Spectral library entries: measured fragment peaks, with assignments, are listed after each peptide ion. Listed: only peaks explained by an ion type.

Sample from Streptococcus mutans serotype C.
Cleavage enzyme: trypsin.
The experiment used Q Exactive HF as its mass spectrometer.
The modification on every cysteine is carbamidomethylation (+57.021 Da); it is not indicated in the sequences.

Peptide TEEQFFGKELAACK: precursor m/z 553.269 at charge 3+
120.081 612 F immonium
129.102 692 y1-H2O
130.087 353 y1-NH3
133.043 141 C(cam) immonium
147.113 370 y1
186.124 144 internal-GK
203.103 999 a2
213.087 114 b2-H2O
231.096 417 b2
232.075 45 internal-AC
240.098 252 internal-EQ-H2O
258.108 254 internal-EQ
289.134 44 y2-H2O
307.143 431 y2
378.179 214 y3
387.165 173 internal-EQF-H2O
405.178 97 internal-EQF
438.734 78 y8(2+)
449.216 275 y4
512.269 92 y9(2+)
562.302 223 y5
585.806 134 y10(2+)
635.259 440 b5
641.318 127 y11-NH3(2+)
673.333 46 y6-H2O
691.346 300 y6
705.345 109 y12-H2O(2+)
819.433 45 y7
876.461 436 y8
1023.534 265 y9
1170.599 176 y10
Est. probability: 0.99

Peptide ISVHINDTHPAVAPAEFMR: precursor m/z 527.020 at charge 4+
158.092 135 y1-NH3
169.097 465 internal-PA
175.119 583 y1
239.113 94 internal-TH
268.165 281 internal-PAV
289.133 195 y2-NH3
298.138 88 internal-PAE
306.159 413 y2
324.166 96 internal-SVH
339.202 171 internal-PAVA
375.683 219 y6(2+)
409.255 116 a4
436.196 97 y3-NH3
437.252 256 b4
453.227 972 y3
500.252 96 b9-H2O(2+)
509.258 387 b9(2+)
550.335 148 b5
557.784 137 b10(2+)
564.259 213 y4-H2O
582.269 999 y4
593.303 621 b11(2+)
642.838 580 b12(2+)
653.306 907 y5
678.356 505 b13(2+)
750.360 513 y6
779.403 229 b7
821.395 127 y7
862.446 115 b8-H2O
880.451 206 b8
920.464 128 y8
989.514 105 a9
1017.509 378 b9
1088.551 116 y10
Est. probability: 0.99